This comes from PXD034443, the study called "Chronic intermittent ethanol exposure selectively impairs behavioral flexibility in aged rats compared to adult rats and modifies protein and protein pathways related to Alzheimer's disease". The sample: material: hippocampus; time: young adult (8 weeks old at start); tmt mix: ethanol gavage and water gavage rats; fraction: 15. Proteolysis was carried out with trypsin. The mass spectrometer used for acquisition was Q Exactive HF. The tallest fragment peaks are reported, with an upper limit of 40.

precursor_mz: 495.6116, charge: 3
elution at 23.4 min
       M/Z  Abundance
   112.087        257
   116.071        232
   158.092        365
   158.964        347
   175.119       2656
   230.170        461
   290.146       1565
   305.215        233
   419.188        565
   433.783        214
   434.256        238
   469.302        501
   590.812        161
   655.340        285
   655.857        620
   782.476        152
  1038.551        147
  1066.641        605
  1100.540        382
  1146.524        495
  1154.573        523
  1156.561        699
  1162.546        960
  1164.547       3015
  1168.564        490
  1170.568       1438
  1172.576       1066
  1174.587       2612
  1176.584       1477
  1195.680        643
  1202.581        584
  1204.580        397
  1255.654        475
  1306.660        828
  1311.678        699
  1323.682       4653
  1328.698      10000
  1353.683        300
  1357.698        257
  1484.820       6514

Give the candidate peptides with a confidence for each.
[+304.2071]-EK[+304.2071]AEEDR (near certain, 99%)

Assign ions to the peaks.
* 175.119 = y1 +R
* 290.146 = y2 +D
* 419.188 = y3 +E
* 434.256 = b1 +[+304.2071]-E
* 433.783 = b2++ +K[+304.2071]
* 469.302 = b3++ +A
* 1066.641 = b4 +E
* 1195.680 = b5 +E
* 655.857 = b6++ +D
* 158.092 = y1-NH3
* 1484.820 = precursor
* 112.087 = imm(R-NH3)
* 305.215 = tag ion

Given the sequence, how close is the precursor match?
By calculation the m/z is 495.6115, which means an error of +0.1 ppm.

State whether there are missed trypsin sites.
The count is 1, after K2.

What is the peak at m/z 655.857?
m/z 655.857 is labelled b6++, which refers to the first 6 residues (EKAEED), charge 2+.

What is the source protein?
ATPase inhibitor, mitochondrial (Atp5if1, Q03344), residues 51 to 57; it is shared, with other genes numbering 2.